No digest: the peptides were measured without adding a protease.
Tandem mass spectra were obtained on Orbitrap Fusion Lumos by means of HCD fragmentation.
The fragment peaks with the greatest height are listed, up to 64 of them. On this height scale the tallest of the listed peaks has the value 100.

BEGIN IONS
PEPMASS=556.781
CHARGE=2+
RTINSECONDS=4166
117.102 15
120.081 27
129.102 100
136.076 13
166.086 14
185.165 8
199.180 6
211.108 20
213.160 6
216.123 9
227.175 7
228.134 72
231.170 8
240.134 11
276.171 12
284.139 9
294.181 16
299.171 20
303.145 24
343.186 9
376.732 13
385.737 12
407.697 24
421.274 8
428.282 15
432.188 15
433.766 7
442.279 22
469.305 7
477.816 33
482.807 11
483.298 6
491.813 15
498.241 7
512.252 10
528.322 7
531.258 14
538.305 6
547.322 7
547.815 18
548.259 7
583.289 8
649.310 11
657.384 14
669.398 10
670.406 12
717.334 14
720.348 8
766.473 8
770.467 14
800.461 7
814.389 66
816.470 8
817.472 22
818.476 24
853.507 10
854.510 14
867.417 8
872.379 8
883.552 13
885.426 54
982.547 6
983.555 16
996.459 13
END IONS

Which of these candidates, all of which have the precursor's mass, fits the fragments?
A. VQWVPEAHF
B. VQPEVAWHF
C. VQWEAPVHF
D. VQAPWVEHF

The answer is D, VQAPWVEHF. b and y ion matches: 4 for A, 4 for B, 4 for C and 10 for D.

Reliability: near certain
Ion assignments: 166.086: y1, 303.145: y2, 432.188: y3, 531.258: y4, 717.334: y5, 814.389: y6, 407.697: y6^2+, 885.426: y7, 228.134: b2, 299.171: b3, 867.417: y7-H2O, 996.459: y8-NH3, 498.241: y8-H2O^2+, 211.108: b2-NH3, 512.252: int(PWVE), 649.310: int(PWVEH), 120.081: immonium F